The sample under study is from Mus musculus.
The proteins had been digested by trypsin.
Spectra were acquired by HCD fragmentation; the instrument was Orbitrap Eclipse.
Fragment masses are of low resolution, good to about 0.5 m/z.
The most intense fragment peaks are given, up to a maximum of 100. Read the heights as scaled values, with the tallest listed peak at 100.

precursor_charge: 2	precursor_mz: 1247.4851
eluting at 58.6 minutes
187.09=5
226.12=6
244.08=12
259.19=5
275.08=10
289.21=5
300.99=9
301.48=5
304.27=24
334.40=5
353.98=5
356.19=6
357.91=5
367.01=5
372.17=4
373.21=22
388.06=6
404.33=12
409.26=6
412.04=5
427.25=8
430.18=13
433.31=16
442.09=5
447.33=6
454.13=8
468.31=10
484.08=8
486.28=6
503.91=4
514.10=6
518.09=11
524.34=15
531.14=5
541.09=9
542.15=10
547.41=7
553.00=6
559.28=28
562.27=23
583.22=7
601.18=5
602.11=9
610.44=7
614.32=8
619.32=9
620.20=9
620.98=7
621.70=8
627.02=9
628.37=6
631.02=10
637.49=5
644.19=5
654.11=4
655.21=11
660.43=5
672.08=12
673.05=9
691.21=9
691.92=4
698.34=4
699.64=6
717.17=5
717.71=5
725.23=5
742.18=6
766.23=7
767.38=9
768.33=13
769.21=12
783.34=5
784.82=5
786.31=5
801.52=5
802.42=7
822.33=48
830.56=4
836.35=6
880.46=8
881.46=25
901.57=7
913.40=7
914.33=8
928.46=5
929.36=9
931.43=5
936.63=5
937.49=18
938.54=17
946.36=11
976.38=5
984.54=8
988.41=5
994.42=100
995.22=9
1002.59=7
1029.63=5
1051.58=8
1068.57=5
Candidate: DANEELNC(+57.02)QDPDVGDMEEEER, very high, 99%
Elemental formula: C96H148N28O46S2; Theoretical neutral mass: 2492.9544 Da; Backbone bonds with an ion: 12 of 20; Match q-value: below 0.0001; Organism: Mus musculus; Neutral mass: 2492.956 Da
Matched peaks: 187.09 [b2], 304.27 [y2], 430.18 [b4], 433.31 [y3], 531.14 [a5], 542.15 [b5-NH3], 559.28 [b5], 562.27 [y4], 655.21 [b6-NH3], 691.21 [y5], 768.33 [b7-H2O], 786.31 [b7], 822.33 [y6], 928.46 [b8-H2O], 929.36 [b8-NH3], 937.49 [y7], 946.36 [b8], 976.38 [y8-H2O], 994.42 [y8]